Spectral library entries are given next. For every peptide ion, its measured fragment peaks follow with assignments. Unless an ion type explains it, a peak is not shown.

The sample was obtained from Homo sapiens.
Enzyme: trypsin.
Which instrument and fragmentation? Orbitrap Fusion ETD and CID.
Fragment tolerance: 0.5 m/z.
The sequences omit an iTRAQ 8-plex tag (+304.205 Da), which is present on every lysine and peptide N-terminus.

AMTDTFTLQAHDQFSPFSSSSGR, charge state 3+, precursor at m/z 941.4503
376.38 21 b1+
719.92 34 y13++
723.51 47 b4+
724.48 21 b4+ M+1
819.06 64 b12++
824.50 100 y8+ or b5+
882.98 45 b13++
911.50 88 y9+
912.55 45 y9+ M+1
926.63 26 y17++
956.56 21 b14++
971.52 22 b6+
991.02 34 b15-H2O++ or y18-H2O++
1000.01 22 y18++ or b15++
1050.50 23 y19++
1054.56 25 b7-H2O+
1058.57 66 y10+
1059.51 34 y10+ M+1
1072.61 26 b7+
1169.64 26 y11-NH3+
1185.67 22 b8+
1186.60 75 y11+
1187.52 65 y11+ M+1
1224.55 30 y22++
1301.62 71 y12+
1302.59 58 y12+ M+1
1313.73 27 b9+
1314.67 22 b9+ M+1
1384.74 39 b10+
1385.78 27 b10+ M+1
1438.64 32 y13+
1439.65 24 y13+ M+1
1509.71 21 y14+
Confidence: 0.99

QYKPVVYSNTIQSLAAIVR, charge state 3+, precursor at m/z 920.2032
433.28 30 b1+
514.85 64 b3++
529.36 37 y5+
612.90 52 b5++
662.43 76 b6++
729.56 47 y7+
743.92 62 b7++
844.51 57 b9++
857.54 100 y8+
858.56 55 y8+ M+1
886.01 29 b10-H2O++
895.02 39 b10++
951.54 26 b11++
970.66 44 y9+
971.68 31 y9+ M+1
1016.05 34 b12++
1071.62 29 y10+
1164.15 41 y18++
1185.72 35 y11+
1186.62 51 b16++
1272.68 43 y12+
1273.75 36 y12+ M+1
1435.80 44 y13+
1436.82 30 y13+ M+1
1730.98 24 y16+
1731.99 27 y16+ M+1
Confidence: 0.99

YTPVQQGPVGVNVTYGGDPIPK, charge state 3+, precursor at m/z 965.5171
548.42 100 y2+
549.40 16 y2+ M+1
569.38 16 b2+
643.43 12 y3-H2O+
661.44 19 y3+
747.39 21 b4-H2O+
758.51 63 y4+
759.44 20 y4+ M+1
822.46 36 b13++
851.46 29 y14-H2O++
873.56 16 y5+
930.50 26 y6+
945.56 32 b15-H2O++
987.61 33 y7+
1069.49 33 b18++
1150.63 12 y8+
1174.12 22 b20++
1251.70 15 y9+
1274.68 18 b9+
1275.70 12 b9+ M+1
1430.86 17 b11+
1431.76 15 b11+ M+1
Confidence: 0.90

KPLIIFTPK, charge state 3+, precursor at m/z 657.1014
369.28 61 b1++
451.36 21 y1+
474.33 37 b3++
530.89 59 b4++
548.42 100 y2+
549.35 22 y2+ M+1
587.39 87 b5++
651.14 24 precursor-H2O+++
711.45 55 b7++
737.52 30 b1+
796.49 41 y4+
909.53 27 y5+
Confidence: 0.99

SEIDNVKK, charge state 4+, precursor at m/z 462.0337
392.34 4 b1+
432.27 7 b5++
442.33 100 y6+++ or y2++
451.31 34 y1+
473.21 13 b6-H2O++ or b6-NH3++
481.76 51 b6++
521.29 9 b2+
522.36 3 b2+ M+1
548.86 5 y4++
634.44 5 b3+
863.47 9 b5+
962.44 4 b6+
Confidence: 0.99

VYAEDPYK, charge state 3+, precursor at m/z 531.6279
356.21 100 y3++
404.28 17 b1+
405.27 3 b1+ M+1
413.72 25 y4++
441.76 26 b5++
451.34 17 y1+
452.29 4 y1+ M+1
478.30 4 y5++
490.30 18 b6++
513.75 3 y6++
567.30 8 b2+
568.38 2 b2+ M+1
571.78 6 b7++
595.29 3 y7++
614.40 9 y2+
615.38 3 y2+ M+1
638.43 8 b3+
639.38 2 b3+ M+1
711.43 39 y3+
712.44 12 y3+ M+1
767.42 12 b4+
768.42 4 b4+ M+1
826.45 5 y4+
827.49 3 y4+ M+1
882.44 47 b5+
883.43 17 b5+ M+1
Confidence: 0.99